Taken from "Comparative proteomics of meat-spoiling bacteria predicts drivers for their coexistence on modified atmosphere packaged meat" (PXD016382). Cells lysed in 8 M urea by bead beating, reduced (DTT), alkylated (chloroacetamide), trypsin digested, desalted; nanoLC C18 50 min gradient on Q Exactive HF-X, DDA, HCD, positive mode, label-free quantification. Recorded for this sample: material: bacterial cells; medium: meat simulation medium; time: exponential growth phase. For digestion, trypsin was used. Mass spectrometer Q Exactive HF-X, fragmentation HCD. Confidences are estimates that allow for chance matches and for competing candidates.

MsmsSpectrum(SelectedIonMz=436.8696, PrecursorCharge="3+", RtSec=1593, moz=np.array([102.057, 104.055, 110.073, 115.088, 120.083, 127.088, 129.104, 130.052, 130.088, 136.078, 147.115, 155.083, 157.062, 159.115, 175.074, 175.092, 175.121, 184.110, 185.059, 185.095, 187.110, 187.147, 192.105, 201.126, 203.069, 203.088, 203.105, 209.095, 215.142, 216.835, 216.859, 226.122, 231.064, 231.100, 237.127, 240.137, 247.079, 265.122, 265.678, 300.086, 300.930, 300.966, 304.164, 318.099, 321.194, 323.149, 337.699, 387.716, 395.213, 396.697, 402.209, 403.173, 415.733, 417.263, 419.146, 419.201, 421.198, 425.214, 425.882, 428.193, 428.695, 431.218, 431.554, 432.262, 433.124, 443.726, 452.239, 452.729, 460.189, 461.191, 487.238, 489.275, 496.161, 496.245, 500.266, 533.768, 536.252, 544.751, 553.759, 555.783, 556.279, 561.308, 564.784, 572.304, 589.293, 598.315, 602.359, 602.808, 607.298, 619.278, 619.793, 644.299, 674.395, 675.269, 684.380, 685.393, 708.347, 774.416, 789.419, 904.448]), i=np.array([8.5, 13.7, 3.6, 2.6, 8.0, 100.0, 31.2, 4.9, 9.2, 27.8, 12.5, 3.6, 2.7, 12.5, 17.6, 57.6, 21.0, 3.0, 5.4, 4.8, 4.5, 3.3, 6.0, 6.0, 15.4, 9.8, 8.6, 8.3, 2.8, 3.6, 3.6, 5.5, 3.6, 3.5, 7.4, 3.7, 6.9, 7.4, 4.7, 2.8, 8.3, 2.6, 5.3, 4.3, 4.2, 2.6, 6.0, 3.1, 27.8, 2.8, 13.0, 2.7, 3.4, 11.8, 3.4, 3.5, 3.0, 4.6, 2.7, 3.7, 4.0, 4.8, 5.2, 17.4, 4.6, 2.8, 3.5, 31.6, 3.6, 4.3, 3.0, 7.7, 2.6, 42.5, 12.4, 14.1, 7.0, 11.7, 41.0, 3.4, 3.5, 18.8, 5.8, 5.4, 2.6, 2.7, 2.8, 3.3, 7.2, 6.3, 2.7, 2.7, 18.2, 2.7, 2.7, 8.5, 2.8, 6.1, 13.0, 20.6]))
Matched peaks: 102.057 is Imm-E | 104.055 is Imm-M | 175.092 is a2 | 175.121 is y1 | 203.088 is b2 | 300.086 is int(DSN(deam)-H2O) | 304.164 is y2 | 318.099 is int(DSN(deam)) | 337.699 is y5++ | 395.213 is y6++ | 432.262 is y3 | 433.124 is int(DSN(deam)D) | 443.726 is y7-H2O++ | 452.729 is y7++ | 487.238 is y8-H2O++ | 496.245 is y8++ | 544.751 is y9-H2O++ | 553.759 is y9++ | 561.308 is y4 | 619.278 is y10++ | 674.395 is y5 | 789.419 is y6 | 904.448 is y7
Proposed sequence: AMDSN(deam)DIEKER, very strong
PTMs: deamidation on N5; Calculated mass: 1307.5663 Da; Precursor error: +15.7 ppm; Matched intensity: 41%; Cleavages seen: 10 of 10; Taxon: Carnobacterium divergens; Measured neutral mass: 1307.587 Da; Order not shown by the fragments: none